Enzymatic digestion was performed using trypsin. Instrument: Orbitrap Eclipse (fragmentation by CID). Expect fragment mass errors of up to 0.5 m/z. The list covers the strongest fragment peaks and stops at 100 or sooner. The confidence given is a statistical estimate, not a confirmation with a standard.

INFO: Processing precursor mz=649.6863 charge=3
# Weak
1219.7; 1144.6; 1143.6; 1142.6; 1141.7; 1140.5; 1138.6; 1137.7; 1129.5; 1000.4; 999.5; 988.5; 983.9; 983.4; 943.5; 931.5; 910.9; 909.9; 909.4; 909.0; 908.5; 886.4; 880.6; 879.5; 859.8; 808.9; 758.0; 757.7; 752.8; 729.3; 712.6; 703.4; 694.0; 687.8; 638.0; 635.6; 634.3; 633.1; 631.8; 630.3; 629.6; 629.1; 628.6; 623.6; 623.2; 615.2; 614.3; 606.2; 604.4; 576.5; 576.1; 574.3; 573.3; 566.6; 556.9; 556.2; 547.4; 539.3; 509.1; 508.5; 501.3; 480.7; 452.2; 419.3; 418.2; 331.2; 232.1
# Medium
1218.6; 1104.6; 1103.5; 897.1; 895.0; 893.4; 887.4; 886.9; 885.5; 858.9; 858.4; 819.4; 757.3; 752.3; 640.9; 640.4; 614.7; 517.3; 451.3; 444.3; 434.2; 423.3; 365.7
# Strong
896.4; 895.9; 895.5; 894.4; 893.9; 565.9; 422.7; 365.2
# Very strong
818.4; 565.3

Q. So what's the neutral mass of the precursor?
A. Taking the proton mass 1.00728 off the m/z and then multiplying by 3 gives 1946.037 Da.

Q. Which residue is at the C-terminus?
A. Arginine, R.

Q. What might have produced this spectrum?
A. [+304.2071]-ELGVDLGDDRELVGR - 99%

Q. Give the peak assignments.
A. y2 232.1; y3 331.2; y6++ 365.2; y7++ 422.7; b1 434.2; y4 444.3; b2 547.4; y10++ 565.3; y5 573.3; b3 604.4; b4 703.4; b5 818.4; b5 isotope 819.4; b13++ 858.4; b14++ 886.9; b6 931.5; b8 1103.5; b8 isotope 1104.6; y10 1129.5; b9 1218.6; b9 isotope 1219.7